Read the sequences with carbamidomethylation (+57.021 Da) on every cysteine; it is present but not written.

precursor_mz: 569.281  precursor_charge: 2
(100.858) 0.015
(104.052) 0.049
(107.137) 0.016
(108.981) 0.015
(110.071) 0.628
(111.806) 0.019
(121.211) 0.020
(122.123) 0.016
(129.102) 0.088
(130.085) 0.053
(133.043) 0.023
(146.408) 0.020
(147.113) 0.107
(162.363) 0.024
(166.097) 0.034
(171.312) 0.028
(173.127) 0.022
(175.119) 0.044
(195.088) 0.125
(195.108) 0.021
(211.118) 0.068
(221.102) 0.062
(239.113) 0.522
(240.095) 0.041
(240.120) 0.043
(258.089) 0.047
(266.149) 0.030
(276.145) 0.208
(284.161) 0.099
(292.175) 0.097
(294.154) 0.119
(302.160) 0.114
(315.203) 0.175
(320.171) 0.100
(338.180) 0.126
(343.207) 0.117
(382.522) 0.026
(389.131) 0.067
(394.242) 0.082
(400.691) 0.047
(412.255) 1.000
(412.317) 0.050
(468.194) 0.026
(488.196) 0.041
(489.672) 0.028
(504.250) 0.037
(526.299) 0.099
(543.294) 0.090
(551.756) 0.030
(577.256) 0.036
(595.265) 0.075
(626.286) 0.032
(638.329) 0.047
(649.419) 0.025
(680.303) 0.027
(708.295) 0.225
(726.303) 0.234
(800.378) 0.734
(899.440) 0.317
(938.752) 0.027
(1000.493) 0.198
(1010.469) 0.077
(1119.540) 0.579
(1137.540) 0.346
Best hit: HTVPCMPPAK [0.99]
Modifications: only the fixed ones
Calculated mass: 1136.5471 Da
Backbone bonds with an ion: 7 of 9
Residues the ladder does not order: P4-C5, P8-A9
Annotation:
(100.858) 0.015 unassigned
(104.052) 0.049 imm(M)
(107.137) 0.016 unassigned
(108.981) 0.015 unassigned
(110.071) 0.628 imm(H)
(111.806) 0.019 unassigned
(121.211) 0.020 unassigned
(122.123) 0.016 unassigned
(129.102) 0.088 y1-H2O
(130.085) 0.053 y1-NH3
(133.043) 0.023 imm(C(cam))
(146.408) 0.020 unassigned
(147.113) 0.107 y1
(162.363) 0.024 unassigned
(166.097) 0.034 unassigned
(171.312) 0.028 unassigned
(173.127) 0.022 unassigned
(175.119) 0.044 unassigned
(195.088) 0.125 unassigned
(195.108) 0.021 unassigned
(211.118) 0.068 a2
(221.102) 0.062 b2-H2O
(239.113) 0.522 b2
(240.095) 0.041 unassigned
(240.120) 0.043 unassigned
(258.089) 0.047 internal PC
(266.149) 0.030 internal PPA
(276.145) 0.208 unassigned
(284.161) 0.099 unassigned
(292.175) 0.097 unassigned
(294.154) 0.119 unassigned
(302.160) 0.114 unassigned
(315.203) 0.175 y3
(320.171) 0.100 b3-H2O
(338.180) 0.126 b3
(343.207) 0.117 unassigned
(382.522) 0.026 unassigned
(389.131) 0.067 internal PCM
(394.242) 0.082 y4-H2O
(400.691) 0.047 y7^2
(412.255) 1.000 y4
(412.317) 0.050 unassigned
(468.194) 0.026 unassigned
(488.196) 0.041 internal VPCM
(489.672) 0.028 unassigned
(504.250) 0.037 unassigned
(526.299) 0.099 unassigned
(543.294) 0.090 y5
(551.756) 0.030 unassigned
(577.256) 0.036 b5-H2O
(595.265) 0.075 b5
(626.286) 0.032 unassigned
(638.329) 0.047 unassigned
(649.419) 0.025 unassigned
(680.303) 0.027 unassigned
(708.295) 0.225 b6-H2O
(726.303) 0.234 b6
(800.378) 0.734 y7
(899.440) 0.317 y8
(938.752) 0.027 unassigned
(1000.493) 0.198 y9
(1010.469) 0.077 unassigned
(1119.540) 0.579 unassigned
(1137.540) 0.346 unassigned

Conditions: Digestion: trypsin. Tandem mass spectra were obtained on Orbitrap Fusion Lumos.